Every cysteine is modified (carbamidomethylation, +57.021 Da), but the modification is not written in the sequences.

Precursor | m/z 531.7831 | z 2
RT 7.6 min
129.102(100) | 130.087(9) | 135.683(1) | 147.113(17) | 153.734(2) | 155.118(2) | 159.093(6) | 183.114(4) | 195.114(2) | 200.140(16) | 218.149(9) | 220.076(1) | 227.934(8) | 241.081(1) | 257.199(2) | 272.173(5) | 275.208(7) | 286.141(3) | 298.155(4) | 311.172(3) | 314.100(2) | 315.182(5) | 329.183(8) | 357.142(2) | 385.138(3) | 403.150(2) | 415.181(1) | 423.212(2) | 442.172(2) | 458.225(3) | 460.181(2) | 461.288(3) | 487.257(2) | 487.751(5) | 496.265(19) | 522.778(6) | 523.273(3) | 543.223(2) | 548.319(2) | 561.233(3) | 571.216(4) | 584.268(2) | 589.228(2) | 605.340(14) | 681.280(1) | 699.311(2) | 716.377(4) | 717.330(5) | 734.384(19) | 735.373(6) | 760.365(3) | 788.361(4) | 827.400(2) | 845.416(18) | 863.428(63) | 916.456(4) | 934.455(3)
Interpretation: AKEEGSWKK
Est. probability: 99%
Theoretical neutral mass: 1061.5506 Da | Error: +1.0 ppm | Intensity explained: 82% | Backbone bonds with an ion: 8 of 8 | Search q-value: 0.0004
Ions assigned: 147.113 [y1], 275.208 [y2], 461.288 [y3], 548.319 [y4], 605.340 [y5], 734.384 [y6], 863.428 [y7], 496.265 [y8^2], 200.140 [b2], 329.183 [b3], 458.225 [b4], 788.361 [b7], 916.456 [b8], 129.102 [y1-H2O], 130.087 [y1-NH3], 257.199 [y2-H2O], 716.377 [y6-H2O], 845.416 [y7-H2O], 423.212 [y7-H2O^2], 487.257 [y8-H2O^2], 487.751 [y8-NH3^2], 183.114 [b2-NH3], 311.172 [b3-H2O], 584.268 [b6-H2O], 760.365 [a7], 522.778 [parent-H2O^2], 523.273 [parent-NH3^2], 315.182 [internal WK], 403.150 [internal EEGS], 460.181 [internal EGSW], 159.093 [imm(W)]

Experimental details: The study's record names Mus musculus and Heterocephalus glaber. Sample conditions: extract: in-gel tryptic digest. The protein sample was treated with trypsin for digestion. Run on Orbitrap Exploris 480, fragmented with HCD.